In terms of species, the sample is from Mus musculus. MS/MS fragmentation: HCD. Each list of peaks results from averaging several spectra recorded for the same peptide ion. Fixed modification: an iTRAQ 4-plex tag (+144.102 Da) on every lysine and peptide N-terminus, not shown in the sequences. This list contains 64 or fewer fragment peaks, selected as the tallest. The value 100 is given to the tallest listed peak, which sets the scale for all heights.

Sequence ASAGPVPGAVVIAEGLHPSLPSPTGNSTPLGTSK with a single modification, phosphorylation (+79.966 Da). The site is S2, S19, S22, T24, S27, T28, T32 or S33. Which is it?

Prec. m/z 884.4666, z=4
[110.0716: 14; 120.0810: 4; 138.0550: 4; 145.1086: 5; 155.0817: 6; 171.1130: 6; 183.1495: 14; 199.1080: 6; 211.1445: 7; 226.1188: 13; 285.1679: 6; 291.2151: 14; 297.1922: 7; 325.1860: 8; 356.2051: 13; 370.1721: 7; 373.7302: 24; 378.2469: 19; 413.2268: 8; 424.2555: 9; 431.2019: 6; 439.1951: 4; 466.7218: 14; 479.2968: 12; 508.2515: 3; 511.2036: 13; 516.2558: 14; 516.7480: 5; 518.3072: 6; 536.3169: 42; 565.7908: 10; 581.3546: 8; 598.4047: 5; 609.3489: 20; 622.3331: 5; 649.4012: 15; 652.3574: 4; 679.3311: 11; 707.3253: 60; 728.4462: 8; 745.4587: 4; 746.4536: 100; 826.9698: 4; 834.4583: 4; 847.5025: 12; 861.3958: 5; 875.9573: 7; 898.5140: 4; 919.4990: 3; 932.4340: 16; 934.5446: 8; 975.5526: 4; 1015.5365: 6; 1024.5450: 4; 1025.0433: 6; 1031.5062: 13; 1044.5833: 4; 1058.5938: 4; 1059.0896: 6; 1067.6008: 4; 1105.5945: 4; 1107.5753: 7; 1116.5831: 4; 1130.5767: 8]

Answer: S2 (AS[Phospho]AGPVPGAVVIAEGLHPSLPSPTGNSTPLGTSK). S2, not S19, is consistent with b4 at 511.2036, b6 at 707.3253 and b9 at 932.4340. Localization to S2 is in line with b4 at 511.2036, b6 at 707.3253 and b9 at 932.4340; localization to S22 is not. A modification at S2 accounts for b4 at 511.2036, b6 at 707.3253 and b9 at 932.4340, whereas one at T24 does not.

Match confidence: secure, 99%
Matched peaks:
110.0716 immonium H
145.1086 tag ion
155.0817 GP internal
171.1130 AV internal
183.1495 LP-28 internal
199.1080 PT internal
211.1445 LP internal
226.1188 AGP internal
285.1679 b2-98
291.2151 y1
325.1860 AGPV internal
356.2051 b3-98
370.1721 PTGN internal
373.7302 y6^2
378.2469 y2
413.2268 b4-98
424.2555 y7^2
479.2968 y3
511.2036 b4
518.3072 y4-18
536.3169 y4
609.3489 b6-98
649.4012 y5
652.3574 y12^2
679.3311 a6
707.3253 b6
728.4462 y6-18
746.4536 y6
826.9698 b17-98^2
834.4583 b9-98
847.5025 y7
861.3958 b8
875.9573 b17^2
932.4340 b9
934.5446 y8
975.5526 b20-98^2
1015.5365 b20-18^2
1024.5450 b20^2
1025.0433 b20^2 isotope
1031.5062 b10
1067.6008 b22-98^2
1105.5945 y10
1107.5753 b22-18^2
1116.5831 b22^2
1130.5767 b11